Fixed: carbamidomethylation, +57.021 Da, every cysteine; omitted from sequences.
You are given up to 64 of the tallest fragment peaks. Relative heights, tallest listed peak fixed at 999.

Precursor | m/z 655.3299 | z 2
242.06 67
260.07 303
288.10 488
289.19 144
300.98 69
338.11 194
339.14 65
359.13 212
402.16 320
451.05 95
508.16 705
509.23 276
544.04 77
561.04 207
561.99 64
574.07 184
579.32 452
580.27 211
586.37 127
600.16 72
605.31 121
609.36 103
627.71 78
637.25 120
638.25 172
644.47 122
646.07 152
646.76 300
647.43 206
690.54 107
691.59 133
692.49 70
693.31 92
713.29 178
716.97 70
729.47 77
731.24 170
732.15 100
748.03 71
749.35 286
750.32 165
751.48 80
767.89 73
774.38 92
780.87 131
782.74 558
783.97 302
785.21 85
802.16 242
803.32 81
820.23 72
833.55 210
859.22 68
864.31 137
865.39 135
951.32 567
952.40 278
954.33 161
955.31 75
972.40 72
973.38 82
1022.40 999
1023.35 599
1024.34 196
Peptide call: TWASDGLAGLYR (0.80) / TWASDGIAGLYR (0.20)
Mass alone cannot separate the I and L versions.
Ions assigned, taking the likeliest candidate: 260.07 a(2), 288.10 b(2), 338.11 y(2), 359.13 b(3), 451.05 y(3), 508.16 y(4), 509.23 y(4) isotope, 561.04 b(5), 561.99 b(5) isotope, 579.32 y(5), 580.27 y(5) isotope, 600.16 b(6)-H2O, 646.07 parent-H2O++, 713.29 b(7)-H2O, 731.24 b(7), 732.15 b(7) isotope, 749.35 y(7), 750.32 y(7) isotope, 802.16 b(8), 803.32 b(8) isotope, 859.22 b(9), 864.31 y(8), 951.32 y(9), 952.40 y(9) isotope, 954.33 b(10)-H2O, 955.31 b(10)-H2O isotope, 972.40 b(10), 1022.40 y(10), 1023.35 y(10) isotope

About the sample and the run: Proteins were subjected to digestion with trypsin. Fragmentation used: CID. Fragment masses are of low resolution, good to about 0.5 m/z.